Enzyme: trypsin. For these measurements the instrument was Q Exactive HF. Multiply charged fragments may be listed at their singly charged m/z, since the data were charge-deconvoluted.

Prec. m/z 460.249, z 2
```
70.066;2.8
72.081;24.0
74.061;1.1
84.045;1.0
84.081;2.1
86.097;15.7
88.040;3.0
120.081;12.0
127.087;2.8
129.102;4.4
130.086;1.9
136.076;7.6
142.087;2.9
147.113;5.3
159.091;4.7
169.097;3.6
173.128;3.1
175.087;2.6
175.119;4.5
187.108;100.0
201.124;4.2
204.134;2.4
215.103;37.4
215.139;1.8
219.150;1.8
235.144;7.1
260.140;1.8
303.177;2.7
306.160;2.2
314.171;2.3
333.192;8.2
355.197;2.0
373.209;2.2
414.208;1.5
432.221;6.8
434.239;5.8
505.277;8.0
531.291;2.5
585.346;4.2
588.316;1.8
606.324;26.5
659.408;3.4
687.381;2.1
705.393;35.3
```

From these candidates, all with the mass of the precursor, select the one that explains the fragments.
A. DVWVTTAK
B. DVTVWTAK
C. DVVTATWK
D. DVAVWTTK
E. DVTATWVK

DVVTATWK, listed as C.

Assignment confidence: high, 99%
Interpreted peaks: 72.081 [immonium V], 74.061 [immonium T], 84.081 [immonium K-17], 88.040 [a1], 129.102 [y1-18], 130.086 [y1-17], 147.113 [y1], 159.091 [immonium W], 173.128 [VT-28 internal], 187.108 [a2], 201.124 [VT internal], 215.103 [b2], 314.171 [b3], 333.192 [y2], 373.209 [VTAT internal], 434.239 [y3], 505.277 [y4], 588.316 [y5-18], 606.324 [y5], 687.381 [y6-18], 705.393 [y6]